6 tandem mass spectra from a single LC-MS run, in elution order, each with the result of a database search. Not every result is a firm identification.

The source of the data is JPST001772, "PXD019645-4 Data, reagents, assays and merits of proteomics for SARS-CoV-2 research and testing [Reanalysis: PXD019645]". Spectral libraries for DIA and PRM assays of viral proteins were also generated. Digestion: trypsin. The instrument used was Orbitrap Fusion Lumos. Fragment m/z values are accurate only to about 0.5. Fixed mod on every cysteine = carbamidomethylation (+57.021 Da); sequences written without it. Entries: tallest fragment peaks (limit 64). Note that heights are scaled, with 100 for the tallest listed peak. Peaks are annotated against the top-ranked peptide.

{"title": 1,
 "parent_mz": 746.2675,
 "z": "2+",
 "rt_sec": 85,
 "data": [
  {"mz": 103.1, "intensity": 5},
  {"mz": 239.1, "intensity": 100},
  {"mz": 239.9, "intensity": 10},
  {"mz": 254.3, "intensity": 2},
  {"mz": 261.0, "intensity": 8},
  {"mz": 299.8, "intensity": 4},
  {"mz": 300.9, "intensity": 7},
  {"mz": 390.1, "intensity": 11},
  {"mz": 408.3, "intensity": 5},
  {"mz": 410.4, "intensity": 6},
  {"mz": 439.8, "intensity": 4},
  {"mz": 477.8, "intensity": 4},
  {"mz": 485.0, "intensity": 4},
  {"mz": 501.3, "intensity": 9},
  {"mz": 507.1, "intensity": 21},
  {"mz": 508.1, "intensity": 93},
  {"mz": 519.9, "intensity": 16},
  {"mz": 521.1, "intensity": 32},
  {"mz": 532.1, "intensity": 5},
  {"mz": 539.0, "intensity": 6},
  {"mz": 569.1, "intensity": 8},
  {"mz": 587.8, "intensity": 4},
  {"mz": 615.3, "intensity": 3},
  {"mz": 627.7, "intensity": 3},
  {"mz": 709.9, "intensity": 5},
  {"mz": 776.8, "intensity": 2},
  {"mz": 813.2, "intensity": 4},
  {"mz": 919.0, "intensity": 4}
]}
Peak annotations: none made
Interpretation: unidentified
Precursor neutral mass: 1490.520 Da

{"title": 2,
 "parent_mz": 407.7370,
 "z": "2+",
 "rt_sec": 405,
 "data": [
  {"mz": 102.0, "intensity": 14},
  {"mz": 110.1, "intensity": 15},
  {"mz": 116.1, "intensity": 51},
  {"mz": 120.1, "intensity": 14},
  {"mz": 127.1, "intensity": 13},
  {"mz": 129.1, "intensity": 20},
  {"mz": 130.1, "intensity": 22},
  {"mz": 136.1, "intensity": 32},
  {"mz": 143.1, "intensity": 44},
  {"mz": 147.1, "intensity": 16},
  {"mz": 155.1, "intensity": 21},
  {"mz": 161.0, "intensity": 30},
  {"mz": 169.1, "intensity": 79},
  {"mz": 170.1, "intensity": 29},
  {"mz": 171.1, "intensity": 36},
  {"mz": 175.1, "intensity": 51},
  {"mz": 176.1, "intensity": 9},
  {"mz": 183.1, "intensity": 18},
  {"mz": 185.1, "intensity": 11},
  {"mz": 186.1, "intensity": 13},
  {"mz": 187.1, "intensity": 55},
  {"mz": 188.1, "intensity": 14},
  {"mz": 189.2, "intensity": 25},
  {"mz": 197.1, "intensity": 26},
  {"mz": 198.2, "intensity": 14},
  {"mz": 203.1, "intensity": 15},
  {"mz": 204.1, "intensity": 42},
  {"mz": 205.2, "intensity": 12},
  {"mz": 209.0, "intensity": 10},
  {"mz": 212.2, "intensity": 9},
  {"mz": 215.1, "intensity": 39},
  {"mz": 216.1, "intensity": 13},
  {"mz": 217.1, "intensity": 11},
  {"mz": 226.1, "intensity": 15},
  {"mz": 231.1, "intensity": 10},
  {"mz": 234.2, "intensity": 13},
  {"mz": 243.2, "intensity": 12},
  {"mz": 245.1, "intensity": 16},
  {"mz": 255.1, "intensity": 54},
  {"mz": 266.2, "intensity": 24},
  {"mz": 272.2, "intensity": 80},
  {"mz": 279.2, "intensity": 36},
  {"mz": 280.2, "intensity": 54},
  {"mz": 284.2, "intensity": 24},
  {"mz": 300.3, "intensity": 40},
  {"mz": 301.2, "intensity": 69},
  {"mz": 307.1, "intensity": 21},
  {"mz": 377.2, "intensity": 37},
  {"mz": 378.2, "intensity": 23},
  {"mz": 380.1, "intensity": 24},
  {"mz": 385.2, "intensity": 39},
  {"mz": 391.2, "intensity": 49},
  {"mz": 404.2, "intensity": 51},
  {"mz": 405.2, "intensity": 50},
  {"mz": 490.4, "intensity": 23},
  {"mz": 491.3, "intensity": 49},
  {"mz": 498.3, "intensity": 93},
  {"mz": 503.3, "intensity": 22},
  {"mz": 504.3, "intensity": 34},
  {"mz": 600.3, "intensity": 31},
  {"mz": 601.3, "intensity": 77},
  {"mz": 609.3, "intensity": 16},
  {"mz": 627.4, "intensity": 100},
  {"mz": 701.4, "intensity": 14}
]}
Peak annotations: 147.1: y1 +K, 204.1: y2 +G, 404.2: y4 +SL, 503.3: y5 +V, 600.3: y6 +P, 215.1: b2 +VD, 498.3: b5 +PVS, 129.1: y1-H2O, 130.1: y1-NH3, 186.1: y2-H2O, 197.1: b2-H2O, 187.1: a2, 284.2: a3
Interpretation: VDPVSLGK (90%)
Mods: none; Precursor error: -0.2 ppm; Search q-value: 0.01; Precursor neutral mass: 813.459 Da

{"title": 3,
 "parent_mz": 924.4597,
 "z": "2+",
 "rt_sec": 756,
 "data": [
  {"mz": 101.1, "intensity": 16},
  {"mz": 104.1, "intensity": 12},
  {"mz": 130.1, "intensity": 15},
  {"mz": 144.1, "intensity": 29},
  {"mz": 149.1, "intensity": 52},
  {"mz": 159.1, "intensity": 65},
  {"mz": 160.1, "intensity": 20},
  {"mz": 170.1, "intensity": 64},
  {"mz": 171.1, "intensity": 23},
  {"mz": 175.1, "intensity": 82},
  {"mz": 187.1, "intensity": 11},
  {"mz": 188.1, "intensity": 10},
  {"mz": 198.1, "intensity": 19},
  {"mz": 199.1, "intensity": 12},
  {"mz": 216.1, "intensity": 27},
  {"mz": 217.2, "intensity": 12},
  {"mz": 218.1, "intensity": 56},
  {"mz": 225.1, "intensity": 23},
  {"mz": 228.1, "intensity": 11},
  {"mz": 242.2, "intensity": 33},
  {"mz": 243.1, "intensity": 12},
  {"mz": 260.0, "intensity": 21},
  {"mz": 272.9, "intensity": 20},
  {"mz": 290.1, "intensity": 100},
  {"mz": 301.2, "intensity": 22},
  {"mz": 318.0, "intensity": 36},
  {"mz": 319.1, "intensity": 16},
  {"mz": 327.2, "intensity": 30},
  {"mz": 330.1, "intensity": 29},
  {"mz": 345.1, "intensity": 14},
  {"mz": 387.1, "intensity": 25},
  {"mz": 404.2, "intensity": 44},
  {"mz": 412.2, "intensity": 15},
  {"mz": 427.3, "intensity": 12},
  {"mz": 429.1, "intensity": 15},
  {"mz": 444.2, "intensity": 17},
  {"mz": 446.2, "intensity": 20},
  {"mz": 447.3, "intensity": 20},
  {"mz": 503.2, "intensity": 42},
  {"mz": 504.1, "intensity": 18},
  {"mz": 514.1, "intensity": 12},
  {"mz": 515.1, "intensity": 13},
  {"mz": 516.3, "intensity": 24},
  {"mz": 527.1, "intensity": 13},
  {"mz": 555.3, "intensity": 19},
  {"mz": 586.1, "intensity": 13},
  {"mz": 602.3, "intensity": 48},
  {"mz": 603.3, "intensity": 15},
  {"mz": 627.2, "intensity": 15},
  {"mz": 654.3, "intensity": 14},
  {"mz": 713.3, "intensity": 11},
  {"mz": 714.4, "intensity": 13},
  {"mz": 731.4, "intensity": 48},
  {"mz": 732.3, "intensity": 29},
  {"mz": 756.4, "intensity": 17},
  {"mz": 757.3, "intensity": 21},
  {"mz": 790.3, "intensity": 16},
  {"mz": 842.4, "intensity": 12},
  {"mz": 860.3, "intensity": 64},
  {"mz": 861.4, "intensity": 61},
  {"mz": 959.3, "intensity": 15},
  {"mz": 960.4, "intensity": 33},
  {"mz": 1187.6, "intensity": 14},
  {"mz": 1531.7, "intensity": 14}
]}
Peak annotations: none made
Interpretation: unidentified
Precursor neutral mass: 1846.905 Da

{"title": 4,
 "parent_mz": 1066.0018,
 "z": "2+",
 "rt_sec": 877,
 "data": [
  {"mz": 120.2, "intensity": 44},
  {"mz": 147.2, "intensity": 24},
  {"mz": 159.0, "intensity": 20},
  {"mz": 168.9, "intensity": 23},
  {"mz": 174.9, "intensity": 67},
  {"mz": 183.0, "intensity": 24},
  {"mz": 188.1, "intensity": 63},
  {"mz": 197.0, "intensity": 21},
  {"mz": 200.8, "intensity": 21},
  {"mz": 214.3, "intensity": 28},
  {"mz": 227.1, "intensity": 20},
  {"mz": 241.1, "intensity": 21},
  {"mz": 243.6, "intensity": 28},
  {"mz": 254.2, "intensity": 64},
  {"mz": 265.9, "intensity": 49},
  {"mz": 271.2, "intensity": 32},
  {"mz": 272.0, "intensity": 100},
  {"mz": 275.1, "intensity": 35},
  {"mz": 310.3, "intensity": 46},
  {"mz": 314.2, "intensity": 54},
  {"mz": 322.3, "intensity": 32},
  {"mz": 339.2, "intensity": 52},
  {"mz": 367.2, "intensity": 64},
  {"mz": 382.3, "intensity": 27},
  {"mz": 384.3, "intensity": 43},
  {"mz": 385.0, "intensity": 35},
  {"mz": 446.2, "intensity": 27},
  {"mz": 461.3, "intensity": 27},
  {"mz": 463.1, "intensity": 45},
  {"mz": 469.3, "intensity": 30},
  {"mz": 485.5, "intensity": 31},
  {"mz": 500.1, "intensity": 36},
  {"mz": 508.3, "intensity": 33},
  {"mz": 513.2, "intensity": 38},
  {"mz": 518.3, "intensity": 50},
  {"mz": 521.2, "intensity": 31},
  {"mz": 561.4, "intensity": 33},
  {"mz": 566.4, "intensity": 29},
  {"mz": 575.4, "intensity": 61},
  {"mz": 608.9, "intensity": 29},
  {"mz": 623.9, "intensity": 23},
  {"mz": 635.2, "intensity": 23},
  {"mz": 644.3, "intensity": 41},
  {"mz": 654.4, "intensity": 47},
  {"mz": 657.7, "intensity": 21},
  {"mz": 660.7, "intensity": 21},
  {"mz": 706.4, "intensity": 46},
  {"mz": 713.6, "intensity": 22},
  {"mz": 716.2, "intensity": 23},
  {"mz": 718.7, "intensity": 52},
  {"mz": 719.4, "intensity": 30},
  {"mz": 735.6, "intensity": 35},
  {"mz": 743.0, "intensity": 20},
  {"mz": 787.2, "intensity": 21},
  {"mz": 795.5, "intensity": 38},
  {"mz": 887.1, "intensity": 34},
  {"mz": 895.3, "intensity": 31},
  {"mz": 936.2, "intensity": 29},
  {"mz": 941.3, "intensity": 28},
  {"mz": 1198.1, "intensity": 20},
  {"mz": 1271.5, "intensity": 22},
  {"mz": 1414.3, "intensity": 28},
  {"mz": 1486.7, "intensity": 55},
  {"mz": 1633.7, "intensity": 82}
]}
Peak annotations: none made
Interpretation: none found
Precursor neutral mass: 2129.989 Da

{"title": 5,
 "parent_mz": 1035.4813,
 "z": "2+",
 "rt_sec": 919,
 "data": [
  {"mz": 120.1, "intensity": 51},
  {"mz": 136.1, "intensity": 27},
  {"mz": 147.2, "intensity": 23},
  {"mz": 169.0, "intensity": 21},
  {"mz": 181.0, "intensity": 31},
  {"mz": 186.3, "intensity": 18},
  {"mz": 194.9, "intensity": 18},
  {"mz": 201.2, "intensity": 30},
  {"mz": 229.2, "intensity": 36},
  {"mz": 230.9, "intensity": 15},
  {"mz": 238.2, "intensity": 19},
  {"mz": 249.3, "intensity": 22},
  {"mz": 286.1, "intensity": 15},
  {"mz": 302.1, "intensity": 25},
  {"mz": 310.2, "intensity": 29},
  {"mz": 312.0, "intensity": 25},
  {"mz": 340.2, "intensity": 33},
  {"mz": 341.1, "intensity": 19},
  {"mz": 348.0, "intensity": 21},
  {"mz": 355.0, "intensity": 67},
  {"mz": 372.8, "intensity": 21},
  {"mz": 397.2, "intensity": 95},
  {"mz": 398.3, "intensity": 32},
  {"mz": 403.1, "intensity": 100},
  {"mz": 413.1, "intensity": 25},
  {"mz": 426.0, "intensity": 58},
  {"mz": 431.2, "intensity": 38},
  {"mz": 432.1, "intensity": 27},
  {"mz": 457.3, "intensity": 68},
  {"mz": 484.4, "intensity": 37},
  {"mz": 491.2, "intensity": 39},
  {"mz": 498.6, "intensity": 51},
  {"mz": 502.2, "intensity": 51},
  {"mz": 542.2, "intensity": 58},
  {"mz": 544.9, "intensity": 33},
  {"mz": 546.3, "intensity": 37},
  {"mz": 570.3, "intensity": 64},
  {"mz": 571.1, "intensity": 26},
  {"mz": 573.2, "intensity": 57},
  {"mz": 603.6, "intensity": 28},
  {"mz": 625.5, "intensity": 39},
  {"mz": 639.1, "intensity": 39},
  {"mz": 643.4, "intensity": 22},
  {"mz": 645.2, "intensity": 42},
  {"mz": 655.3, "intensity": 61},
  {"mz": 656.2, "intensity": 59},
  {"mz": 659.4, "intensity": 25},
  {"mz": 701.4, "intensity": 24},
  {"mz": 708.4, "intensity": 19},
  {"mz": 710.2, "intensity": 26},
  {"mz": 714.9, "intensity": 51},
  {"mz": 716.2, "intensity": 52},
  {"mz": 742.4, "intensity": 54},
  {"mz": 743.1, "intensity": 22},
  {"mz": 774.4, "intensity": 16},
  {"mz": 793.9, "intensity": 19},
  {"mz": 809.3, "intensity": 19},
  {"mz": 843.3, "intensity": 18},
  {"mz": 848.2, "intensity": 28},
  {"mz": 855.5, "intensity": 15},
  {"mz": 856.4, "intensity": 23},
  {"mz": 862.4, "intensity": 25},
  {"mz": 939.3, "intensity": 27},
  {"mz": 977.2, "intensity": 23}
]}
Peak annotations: none made
Interpretation: unidentified
Precursor neutral mass: 2068.948 Da

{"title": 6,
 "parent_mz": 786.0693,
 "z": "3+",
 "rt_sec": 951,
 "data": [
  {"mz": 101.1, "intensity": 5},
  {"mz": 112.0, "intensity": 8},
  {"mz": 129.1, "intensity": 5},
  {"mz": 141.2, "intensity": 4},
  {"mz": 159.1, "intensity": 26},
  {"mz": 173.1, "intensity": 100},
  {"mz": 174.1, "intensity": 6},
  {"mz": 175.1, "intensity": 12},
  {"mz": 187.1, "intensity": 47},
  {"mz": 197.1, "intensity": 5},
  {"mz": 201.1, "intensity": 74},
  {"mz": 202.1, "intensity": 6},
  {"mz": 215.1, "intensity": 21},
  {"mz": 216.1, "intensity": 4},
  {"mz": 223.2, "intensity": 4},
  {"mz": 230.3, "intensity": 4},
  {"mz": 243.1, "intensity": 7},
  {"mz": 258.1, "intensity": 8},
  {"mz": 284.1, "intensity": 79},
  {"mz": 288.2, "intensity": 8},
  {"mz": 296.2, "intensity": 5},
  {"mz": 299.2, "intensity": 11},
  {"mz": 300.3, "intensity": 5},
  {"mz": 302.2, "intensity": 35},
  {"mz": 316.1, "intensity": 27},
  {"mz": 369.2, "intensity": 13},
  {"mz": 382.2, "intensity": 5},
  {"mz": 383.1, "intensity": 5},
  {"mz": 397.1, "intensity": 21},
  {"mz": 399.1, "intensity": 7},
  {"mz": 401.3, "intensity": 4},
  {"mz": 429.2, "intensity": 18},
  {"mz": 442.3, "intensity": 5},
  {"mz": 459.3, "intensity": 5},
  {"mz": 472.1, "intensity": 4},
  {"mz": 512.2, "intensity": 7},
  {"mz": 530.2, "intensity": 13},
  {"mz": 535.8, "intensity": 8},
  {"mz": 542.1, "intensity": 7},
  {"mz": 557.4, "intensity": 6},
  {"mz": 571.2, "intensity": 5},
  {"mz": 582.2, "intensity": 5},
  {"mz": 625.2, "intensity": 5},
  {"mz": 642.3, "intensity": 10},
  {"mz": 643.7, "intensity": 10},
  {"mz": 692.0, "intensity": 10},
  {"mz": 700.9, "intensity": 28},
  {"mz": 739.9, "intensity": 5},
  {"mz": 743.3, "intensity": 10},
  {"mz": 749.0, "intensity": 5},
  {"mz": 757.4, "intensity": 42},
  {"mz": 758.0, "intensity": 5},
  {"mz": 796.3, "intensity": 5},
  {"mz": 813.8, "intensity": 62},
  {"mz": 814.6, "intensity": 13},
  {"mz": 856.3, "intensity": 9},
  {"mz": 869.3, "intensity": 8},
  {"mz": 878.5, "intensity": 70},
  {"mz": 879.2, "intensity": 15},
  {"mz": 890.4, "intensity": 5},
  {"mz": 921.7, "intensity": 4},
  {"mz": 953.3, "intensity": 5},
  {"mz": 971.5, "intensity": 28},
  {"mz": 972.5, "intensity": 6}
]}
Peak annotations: 175.1: y1 +R, 459.3: y3 +QR, 230.3: y3++, 700.9: y11++, 757.4: y12++ +I, 813.8: y13++ +I, 878.5: y14++ +E, 971.5: y15++ +W, 201.1: b2 +TV, 302.2: b3 +T, 442.3: y3-NH3, 743.3: y6-NH3, 890.4: y7-NH3, 692.0: y11-H2O++, 284.1: b3-H2O, 397.1: b4-H2O, 173.1: a2, 642.3: y5-NH3 or y15-H2O+++, 643.7: y10++ or b11++, 159.1: imm. W
Interpretation: TVTIWEIINSEYFTAEQRR (75%); TVTIWELINSEYFTAEQRR (20%)
Mass alone cannot separate the I and L versions.
Precursor neutral mass: 2355.186 Da